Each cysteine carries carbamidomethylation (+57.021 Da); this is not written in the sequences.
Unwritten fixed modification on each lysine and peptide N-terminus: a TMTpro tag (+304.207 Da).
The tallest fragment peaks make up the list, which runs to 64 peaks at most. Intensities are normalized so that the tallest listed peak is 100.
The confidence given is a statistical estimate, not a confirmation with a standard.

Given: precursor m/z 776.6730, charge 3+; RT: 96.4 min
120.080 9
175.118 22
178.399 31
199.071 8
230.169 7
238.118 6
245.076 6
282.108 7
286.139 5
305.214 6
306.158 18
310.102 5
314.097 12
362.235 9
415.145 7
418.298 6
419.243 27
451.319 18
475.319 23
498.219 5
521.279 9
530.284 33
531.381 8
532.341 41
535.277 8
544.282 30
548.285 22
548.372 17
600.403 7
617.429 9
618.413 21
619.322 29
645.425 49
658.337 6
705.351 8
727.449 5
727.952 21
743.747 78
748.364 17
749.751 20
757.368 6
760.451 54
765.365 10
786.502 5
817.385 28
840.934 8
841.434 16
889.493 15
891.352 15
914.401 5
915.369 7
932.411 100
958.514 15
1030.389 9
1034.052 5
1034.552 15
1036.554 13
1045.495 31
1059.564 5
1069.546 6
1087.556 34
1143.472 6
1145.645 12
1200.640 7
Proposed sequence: GIGLDES(ph)ELDS(ph)EAELMR (confidence 0.99)
PTMs: phosphorylation on S7 and phosphorylation on S11
Chemical formula: C84[13C]7H153N21[15N]2O41P2S
Theoretical neutral mass: 2326.9966 Da
Mass error: +0.3 ppm
Share of listed intensity explained: 53%
Cleavages seen: 15 of 16
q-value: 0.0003
Source protein: Trimethylguanosine synthase (TGS1, Q96RS0)
Residues: 79-95
Protein's organism: Homo sapiens
Precursor neutral mass: 2326.997 Da
Order taken from the database: S7-E8
Marked peaks:
y8-H3PO4: 932.411
b5: 760.451
b4: 645.425
b3: 532.341
b8-H3PO4: 1087.556
y9-H3PO4: 1045.495
y5: 619.322
y7-H3PO4: 817.385
y3: 419.243
b2: 475.319
y4: 548.285
y1: 175.118
y2: 306.158
y6: 748.364
b6: 889.493
b7-H3PO4: 958.514
b1: 362.235
y8: 1030.389
a4: 617.429
b9-H3PO4: 1200.640
y7: 915.369
internal DE: 245.076
cleaved tag: 305.214
y9: 1143.472
internal GLD: 286.139

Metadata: Biological source: Homo sapiens. The study examines the dependency of acute leukemia cells on noncanonical PI3Kγ signaling, including PAK1 as a substrate, and the effects of the PI3Kγ inhibitor eganelisib. These runs are two injections of one TMTpro-18plex multiplexed phosphopeptide-enriched sample, so the conditions are mixed within each run. Conditions of this sample: extract: phosphopeptide enrichment (Fe-NTA). Cleavage enzyme: trypsin. Spectra were acquired by HCD fragmentation; the instrument was Orbitrap Fusion Lumos.